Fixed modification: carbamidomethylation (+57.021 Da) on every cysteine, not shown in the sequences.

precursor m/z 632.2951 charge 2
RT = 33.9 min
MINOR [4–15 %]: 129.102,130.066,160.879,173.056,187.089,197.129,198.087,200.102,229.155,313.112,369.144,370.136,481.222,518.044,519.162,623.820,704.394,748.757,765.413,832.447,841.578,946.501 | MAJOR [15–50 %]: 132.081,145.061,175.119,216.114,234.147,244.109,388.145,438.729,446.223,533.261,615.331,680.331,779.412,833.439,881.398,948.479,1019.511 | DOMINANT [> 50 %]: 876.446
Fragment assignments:
234.15  y2 +SK
446.22  y4 +PD
533.26  y5 +S
680.33  y6 +F
876.45  y8 +PV
438.73  y8^2
173.06  b2 +GD
388.15  b5 +AGS
129.10  y1-18
370.14  b5-18
145.06  a2
197.13  PV internal
Likeliest peptide: GDAGSPVFSPDSK
Posterior probability: 0.99
Alternative assignments: none in contention
Mass error: -1.8 ppm
Matched intensity: 45%
Bonds covered: 6 of 12
Species: Aspergillus oryzae
Neutral mass: 1262.576 Da
Residues the ladder does not order: G1-D2, A3-S5, P6-V7, P10-D11, S12-K13

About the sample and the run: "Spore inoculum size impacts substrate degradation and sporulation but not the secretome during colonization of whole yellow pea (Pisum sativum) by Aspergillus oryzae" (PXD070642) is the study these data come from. The study's record names Lathyrus oleraceus and Aspergillus oryzae RIB40. The sample: material: aqueous extract of colonized pea; time: 7 days; medium: whole yellow pea (solid-state fermentation). Digestion was done with trypsin. Spectra from Orbitrap Exploris 480.